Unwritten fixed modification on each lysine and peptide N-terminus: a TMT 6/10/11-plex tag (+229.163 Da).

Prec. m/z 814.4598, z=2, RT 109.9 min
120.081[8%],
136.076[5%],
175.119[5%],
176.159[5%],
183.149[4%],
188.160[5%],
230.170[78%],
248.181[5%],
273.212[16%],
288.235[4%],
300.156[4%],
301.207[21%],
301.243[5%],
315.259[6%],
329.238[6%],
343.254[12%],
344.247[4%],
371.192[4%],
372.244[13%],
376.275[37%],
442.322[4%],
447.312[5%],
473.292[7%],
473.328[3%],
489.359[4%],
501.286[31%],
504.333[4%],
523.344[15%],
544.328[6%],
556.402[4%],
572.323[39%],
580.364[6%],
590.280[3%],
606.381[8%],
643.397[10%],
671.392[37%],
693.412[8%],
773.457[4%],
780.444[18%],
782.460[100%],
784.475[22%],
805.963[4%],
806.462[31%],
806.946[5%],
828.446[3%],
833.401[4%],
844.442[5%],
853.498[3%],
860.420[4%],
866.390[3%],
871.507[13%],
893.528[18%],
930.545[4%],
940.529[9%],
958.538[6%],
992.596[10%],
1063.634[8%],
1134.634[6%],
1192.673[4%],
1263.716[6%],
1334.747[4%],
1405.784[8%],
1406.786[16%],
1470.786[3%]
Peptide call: AAEAVLSSM[+15.9949]FK
Est. probability: 0.99
Modifications: oxidation on M9
Formula: C67[13C]8H124N14[15N]2O21S
Theoretical neutral mass: 1626.9057 Da
Error: -0.4 ppm
Bonds covered: 10 of 10
Precursor neutral mass: 1626.905 Da
Stretches of unproven order: none
Fragment annotation:
immonium F: 120.081
cleaved tag: 230.170
a1: 273.212
EAV internal: 300.156
b1: 301.207
a2: 344.247
AEAV internal: 371.192
b2: 372.244
y1: 376.275
a3: 473.292
b3: 501.286
y2: 523.344
a4: 544.328
b4: 572.323
y3-CH4SO: 606.381
a5: 643.397
b5: 671.392
y4-CH4SO: 693.412
y5-CH4SO: 780.444
p-CH4SO++: 782.460
b6: 784.475
y5: 844.442
b7-H2O: 853.498
b7: 871.507
y6-CH4SO: 893.528
a8: 930.545
b8-H2O: 940.529
b8: 958.538
y7-CH4SO: 992.596
y8-CH4SO: 1063.634
y9-CH4SO: 1192.673
y10-CH4SO: 1263.716

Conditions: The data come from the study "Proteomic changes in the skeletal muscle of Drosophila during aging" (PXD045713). The sample was obtained from Drosophila melanogaster. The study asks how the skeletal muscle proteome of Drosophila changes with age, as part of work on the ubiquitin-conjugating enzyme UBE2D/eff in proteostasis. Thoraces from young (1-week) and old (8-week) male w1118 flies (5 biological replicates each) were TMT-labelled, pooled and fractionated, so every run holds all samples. Sample conditions: run type: fraction series; strain: w1118; material: thorax (skeletal muscle), male; mixed conditions: age 1 week and 8 weeks; fraction: 10. Proteolysis was carried out with trypsin. Spectra were acquired by HCD fragmentation; the instrument was Orbitrap Fusion.